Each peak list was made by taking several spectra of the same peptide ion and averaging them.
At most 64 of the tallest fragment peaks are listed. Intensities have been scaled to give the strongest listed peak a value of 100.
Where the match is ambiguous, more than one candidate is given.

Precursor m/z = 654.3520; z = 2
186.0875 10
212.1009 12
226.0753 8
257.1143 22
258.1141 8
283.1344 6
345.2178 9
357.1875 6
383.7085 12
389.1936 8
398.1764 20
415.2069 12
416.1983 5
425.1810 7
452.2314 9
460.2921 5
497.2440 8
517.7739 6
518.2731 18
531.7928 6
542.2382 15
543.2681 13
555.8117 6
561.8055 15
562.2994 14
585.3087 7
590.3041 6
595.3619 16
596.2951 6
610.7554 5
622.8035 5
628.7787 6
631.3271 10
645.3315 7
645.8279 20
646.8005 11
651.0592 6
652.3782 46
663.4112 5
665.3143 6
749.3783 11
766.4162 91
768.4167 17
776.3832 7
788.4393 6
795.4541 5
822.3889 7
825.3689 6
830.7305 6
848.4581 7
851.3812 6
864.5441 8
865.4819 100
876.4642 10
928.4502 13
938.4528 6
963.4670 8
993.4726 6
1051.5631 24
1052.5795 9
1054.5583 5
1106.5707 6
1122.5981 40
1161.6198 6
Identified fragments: 186.0875 = b2+, 257.1143 = b3+, 258.1141 = b3+ iso1, 345.2178 = y3+, 357.1875 = int(AWV), 383.7085 = y7++, 425.1810 = b4-H2O+, 517.7739 = y9-NH3++, 561.8055 = y10++, 562.2994 = y10++ iso1, 595.3619 = y5+, 645.3315 = precursor-H2O++, 645.8279 = precursor-NH3++, 652.3782 = y6+, 749.3783 = y7-NH3+, 766.4162 = y7+, 848.4581 = y8-NH3+, 865.4819 = y8+, 963.4670 = b9+, 1051.5631 = y9+, 1052.5795 = y9+ iso1, 1122.5981 = y10+
Ranking:
- GQAWVNGHLIGR	0.99
Formula: C58H90N20O15
Monoisotopic mass: 1306.6895 Da
Intensity explained: 59%
Backbone bonds with an ion: 7 of 11
Order taken from the database: G1-Q2, H8-L9, I10-R12

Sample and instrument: Material from Zea mays was analysed. Fragmentation by CID.